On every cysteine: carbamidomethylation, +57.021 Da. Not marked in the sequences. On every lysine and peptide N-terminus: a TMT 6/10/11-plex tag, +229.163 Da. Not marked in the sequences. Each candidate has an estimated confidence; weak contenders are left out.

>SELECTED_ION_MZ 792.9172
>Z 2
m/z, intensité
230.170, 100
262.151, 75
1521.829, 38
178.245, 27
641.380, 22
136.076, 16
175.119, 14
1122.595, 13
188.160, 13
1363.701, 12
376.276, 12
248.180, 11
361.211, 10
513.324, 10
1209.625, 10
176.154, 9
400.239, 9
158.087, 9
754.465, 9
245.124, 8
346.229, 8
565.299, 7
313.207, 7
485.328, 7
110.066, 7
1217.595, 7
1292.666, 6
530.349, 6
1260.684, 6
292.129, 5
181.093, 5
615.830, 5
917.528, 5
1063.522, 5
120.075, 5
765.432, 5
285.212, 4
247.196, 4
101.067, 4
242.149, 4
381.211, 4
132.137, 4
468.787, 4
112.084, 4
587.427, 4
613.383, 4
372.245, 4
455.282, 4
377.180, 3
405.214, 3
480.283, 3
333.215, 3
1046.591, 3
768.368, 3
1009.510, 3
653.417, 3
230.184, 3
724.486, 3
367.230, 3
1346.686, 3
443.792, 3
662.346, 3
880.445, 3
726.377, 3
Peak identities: 175.119 y1 +R, 262.151 y2 +S, 377.180 y3 +D, 880.445 y7, 245.124 y2-NH3, 400.239 b2-CH4SO, 513.324 b3-CH4SO, 641.380 b4-CH4SO, 754.465 b5-CH4SO, 917.528 b6-CH4SO, 136.076 imm Y, 230.170 intact tag
Assignment: M(+15.99)SLQLYQVDSR, fairly confident, 90%
Formula: C65[13C]4H114N17[15N]O22S
Calculated monoisotopic mass: 1583.8180 Da
Bonds covered: 4 of 10
Precursor neutral mass: 1583.820 Da

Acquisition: Origin (species): Homo sapiens. Experimental condition: material: secretome (cell culture supernatant). The peptides come from proteins digested with trypsin. These spectra were measured on Q Exactive.